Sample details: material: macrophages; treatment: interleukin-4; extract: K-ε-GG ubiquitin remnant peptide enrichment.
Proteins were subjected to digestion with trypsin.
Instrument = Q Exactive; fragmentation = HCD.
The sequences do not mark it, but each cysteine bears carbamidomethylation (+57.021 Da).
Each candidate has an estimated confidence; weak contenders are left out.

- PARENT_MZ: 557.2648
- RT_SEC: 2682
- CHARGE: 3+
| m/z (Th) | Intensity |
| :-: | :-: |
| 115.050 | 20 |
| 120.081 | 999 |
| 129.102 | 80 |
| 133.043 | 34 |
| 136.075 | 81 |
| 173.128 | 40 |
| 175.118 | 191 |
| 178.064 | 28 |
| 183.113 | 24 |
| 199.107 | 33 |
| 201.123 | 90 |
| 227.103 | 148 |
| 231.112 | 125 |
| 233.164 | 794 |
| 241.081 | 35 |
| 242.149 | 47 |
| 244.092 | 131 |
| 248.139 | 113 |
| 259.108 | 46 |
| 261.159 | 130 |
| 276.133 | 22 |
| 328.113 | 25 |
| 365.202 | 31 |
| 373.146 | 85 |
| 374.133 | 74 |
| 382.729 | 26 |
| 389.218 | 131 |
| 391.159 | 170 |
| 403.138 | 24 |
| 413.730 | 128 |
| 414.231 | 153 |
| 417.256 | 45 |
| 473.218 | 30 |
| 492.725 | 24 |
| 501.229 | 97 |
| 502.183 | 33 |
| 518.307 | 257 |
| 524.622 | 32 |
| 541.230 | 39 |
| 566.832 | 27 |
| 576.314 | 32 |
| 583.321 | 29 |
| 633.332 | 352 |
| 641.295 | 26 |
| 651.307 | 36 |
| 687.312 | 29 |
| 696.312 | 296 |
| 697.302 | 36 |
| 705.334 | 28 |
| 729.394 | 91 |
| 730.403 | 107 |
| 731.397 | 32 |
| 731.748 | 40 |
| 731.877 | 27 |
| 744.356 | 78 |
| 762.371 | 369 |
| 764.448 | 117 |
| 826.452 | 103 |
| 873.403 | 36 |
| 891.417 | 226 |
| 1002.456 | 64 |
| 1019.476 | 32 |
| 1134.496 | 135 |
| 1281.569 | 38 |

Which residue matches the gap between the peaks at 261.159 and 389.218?
A difference of 128.059 is observed; it matches glutamine (Q), residue mass 128.059.

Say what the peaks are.
175.118 y1 +R
417.256 y2 +K[GG]
518.307 y3 +T
633.332 y4 +D
762.371 y5 +E
891.417 y6 +E
1019.476 y7 +Q
1134.496 y8 +D
1281.569 y9 +F
641.295 y9^2
261.159 b2 +FI
389.218 b3 +Q
651.307 b5 +FD
744.356 y5-18
873.403 y6-18
1002.456 y7-17
501.229 y7-18^2
696.312 y10-18^2
233.164 a2
242.149 IQ internal
244.092 DQ internal
248.139 QF-28 internal
276.133 QF internal
391.159 QFD internal
120.081 immonium F

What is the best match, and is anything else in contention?
FIQFDQEEDTK[GG]R (prob. 99%)

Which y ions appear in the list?
y1, y2, y3, y4, y5, y6, y7, y8 and y9.

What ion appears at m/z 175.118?
The peak at m/z 175.118 belongs to y1, i.e. the last residue (R), charge 1+.